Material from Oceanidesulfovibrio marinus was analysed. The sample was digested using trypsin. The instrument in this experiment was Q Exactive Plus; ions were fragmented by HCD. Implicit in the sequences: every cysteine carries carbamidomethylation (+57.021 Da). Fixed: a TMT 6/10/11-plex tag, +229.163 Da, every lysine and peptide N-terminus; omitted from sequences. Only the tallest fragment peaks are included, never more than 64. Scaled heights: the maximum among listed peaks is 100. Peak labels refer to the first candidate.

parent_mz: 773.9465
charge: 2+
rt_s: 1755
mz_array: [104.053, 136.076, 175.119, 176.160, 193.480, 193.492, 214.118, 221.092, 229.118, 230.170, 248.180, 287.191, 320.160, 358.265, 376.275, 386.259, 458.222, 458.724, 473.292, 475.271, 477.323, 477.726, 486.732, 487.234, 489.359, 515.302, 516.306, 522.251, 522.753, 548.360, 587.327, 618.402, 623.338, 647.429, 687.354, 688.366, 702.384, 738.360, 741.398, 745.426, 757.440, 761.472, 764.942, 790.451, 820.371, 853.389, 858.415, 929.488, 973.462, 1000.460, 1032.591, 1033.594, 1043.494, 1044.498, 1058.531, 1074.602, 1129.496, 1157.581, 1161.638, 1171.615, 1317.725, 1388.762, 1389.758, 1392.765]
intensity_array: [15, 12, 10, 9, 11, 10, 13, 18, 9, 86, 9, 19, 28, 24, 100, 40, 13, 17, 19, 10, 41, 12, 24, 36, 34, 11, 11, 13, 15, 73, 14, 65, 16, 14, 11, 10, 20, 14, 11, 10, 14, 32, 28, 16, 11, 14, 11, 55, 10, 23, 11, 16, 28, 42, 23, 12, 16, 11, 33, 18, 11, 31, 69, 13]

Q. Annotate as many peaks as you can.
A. 376.275 is y1 | 489.359 is y2 | 618.402 is y3 | 790.451 is y5 | 1074.602 is y9 | 1161.638 is y10 | 287.191 is b1 | 386.259 is b2 | 473.292 is b3 | 757.440 is b7 | 929.488 is b9 | 1058.531 is b10 | 1171.615 is b11 | 358.265 is a2 | 764.942 is parent-18^2+ | 230.170 is whole tag

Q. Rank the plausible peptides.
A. GVSGGGLGDEIK
Conf.: almost certain, 99%
Probable co-eluting peptide: STGPGGGDGGALGADGVNVATK (3+, m/z 772.75): 475.271 is b3 | 477.323 is y2 | 548.360 is y3 | 647.429 is y4 | 761.472 is y5 | 858.415 is b8 | 1032.591 is y8 | 1043.494 is b11